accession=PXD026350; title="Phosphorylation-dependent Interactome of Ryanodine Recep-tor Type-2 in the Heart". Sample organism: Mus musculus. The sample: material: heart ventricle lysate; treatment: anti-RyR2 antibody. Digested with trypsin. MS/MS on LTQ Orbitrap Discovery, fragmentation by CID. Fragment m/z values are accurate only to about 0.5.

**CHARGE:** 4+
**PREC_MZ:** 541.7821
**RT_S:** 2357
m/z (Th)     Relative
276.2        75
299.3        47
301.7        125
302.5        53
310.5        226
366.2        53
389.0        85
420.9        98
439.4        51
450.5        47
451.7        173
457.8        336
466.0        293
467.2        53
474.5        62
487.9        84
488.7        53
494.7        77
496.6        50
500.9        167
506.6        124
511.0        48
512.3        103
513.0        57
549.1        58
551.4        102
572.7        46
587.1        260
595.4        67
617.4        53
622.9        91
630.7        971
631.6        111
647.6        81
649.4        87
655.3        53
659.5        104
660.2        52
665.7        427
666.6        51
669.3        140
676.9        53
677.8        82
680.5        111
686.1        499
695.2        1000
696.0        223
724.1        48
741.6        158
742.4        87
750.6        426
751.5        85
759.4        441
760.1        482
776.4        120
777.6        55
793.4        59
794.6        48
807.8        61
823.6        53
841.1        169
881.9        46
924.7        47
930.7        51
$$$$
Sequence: (cam)-LKNAYEESLEHLETFKR, probability 0.70; alternatively LK(cam)NAYEESLEHLETFKR, probability 0.10; alternatively something unlisted, probability 0.20
These differ only in where the modification sits.
Precursor neutral mass: 2163.099 Da
Peaks accounted for for the leading candidate: 299.3 = b2, 389.0 = b6²⁺, 420.9 = y10³⁺, 450.5 = y3, 466.0 = y7²⁺, 487.9 = b8-H2O²⁺, 551.4 = y4, 587.1 = y9²⁺, 622.9 = y15³⁺, 630.7 = y10²⁺, 665.7 = y16³⁺, 680.5 = y5, 686.1 = y11-H2O²⁺ or b11²⁺, 695.2 = y11²⁺, 750.6 = y12-H2O²⁺, 759.4 = y12²⁺, 776.4 = b6, 777.6 = b6 isotope, 793.4 = y6, 841.1 = y13²⁺, 930.7 = y7